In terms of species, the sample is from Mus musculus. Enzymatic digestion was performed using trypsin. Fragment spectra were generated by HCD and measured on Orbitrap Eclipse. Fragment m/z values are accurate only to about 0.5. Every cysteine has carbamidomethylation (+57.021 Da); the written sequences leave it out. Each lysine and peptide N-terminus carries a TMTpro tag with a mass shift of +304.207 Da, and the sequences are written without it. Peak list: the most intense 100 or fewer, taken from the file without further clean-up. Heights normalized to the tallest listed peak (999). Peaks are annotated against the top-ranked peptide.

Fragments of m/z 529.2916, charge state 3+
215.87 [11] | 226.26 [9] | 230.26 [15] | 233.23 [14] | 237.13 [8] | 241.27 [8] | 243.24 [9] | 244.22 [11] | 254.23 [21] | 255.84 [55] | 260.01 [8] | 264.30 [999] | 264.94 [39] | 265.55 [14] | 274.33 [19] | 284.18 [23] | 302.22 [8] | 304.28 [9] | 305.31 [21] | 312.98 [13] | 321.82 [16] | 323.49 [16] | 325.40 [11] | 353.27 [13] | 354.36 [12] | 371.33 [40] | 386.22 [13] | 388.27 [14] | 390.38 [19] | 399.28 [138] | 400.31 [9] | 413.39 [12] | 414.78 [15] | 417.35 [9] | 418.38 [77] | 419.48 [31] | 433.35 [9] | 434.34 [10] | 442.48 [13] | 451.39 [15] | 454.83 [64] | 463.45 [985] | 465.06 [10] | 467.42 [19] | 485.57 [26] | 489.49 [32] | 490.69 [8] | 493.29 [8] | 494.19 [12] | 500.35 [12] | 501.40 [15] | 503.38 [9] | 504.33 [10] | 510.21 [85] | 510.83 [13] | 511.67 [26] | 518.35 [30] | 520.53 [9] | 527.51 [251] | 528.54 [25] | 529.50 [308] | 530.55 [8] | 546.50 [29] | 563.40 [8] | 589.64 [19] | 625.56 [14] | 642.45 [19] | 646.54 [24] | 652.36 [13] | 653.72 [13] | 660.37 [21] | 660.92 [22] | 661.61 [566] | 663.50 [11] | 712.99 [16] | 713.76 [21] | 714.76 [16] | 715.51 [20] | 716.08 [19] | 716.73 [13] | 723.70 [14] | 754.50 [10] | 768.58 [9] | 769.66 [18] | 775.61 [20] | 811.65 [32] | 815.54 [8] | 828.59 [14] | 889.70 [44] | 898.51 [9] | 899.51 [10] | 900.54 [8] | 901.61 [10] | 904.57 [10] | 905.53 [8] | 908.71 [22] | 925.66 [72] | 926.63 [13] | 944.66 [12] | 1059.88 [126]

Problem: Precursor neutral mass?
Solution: 1584.853 Da, calculated as (m/z − 1.00728) × 3.

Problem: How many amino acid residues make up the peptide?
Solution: 12 residues long.

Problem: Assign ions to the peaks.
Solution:
264.30	y4++
463.45	y8++
661.61	b4
399.28	b6-H2O++
418.38	b1
925.66	y8
811.65	y7-NH3
489.49	b2
546.50	b3
926.63	y8 isotope
490.69	b2 isotope

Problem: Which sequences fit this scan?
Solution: LAGDPGEDPRVR (very strong)

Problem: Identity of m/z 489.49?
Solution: Identity of m/z 489.49: b2 - the first 2 residues (LA), charge 1+.